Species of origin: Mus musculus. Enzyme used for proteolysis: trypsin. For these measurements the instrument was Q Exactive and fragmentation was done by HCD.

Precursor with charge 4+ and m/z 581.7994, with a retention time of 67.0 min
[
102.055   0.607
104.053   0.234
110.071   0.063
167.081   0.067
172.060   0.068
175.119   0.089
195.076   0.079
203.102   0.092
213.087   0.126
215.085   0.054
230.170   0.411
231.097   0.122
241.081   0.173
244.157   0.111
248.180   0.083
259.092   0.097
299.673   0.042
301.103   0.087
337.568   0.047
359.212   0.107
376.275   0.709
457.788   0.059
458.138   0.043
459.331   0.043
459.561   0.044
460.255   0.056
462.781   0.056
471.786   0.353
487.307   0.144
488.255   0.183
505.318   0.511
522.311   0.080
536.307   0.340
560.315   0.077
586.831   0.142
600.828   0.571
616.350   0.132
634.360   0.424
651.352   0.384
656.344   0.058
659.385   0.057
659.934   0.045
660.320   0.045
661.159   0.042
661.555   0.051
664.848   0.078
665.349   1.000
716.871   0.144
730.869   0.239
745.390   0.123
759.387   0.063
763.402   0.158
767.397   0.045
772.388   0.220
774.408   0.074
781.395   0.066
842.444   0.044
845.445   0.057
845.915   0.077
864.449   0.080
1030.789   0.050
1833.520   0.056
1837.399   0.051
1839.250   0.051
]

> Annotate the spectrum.
y1 +K(+229.16) (376.275) | y2 +E (505.318) | y3 +E (634.360) | y4 +E (763.402) | y5 +T (864.449) | b1 +(+229.16)-E (359.212) | b2 +E (488.255) | b4++ +PK(+229.16) (471.786) | b5++ +E (536.307) | b6++ +E (600.828) | b7++ +E (665.349) | b8++ +M (730.869) | b9++ +T (781.395) | b10++ +E (845.915) | y2-H2O (487.307) | y2-H2O++ (244.157) | y3-H2O (616.350) | y4-H2O (745.390) | b4-H2O++ (462.781) | b7-H2O++ (656.344) | b9-H2O++ (772.388) | a2 (460.255) | internal TE-CO (203.102) | internal TE-H2O (213.087) | internal TE (231.097) | internal EE-H2O (241.081) | internal EE (259.092) | internal PK(+229.16)EEE (842.444) | E immonium (102.055) | M immonium (104.053) | whole tag (230.170)

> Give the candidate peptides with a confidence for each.
1. (+229.16)-EEPK(+229.16)EEEMTEEEK(+229.16) (99%)

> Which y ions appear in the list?
y1, y2, y3, y4 and y5.

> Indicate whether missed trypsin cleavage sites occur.
1 missed: after K4.

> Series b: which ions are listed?
b1, b2, b4, b5, b6, b7, b8, b9 and b10.

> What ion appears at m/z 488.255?
m/z 488.255: b2, the first 2 residues (EE), charge 1+.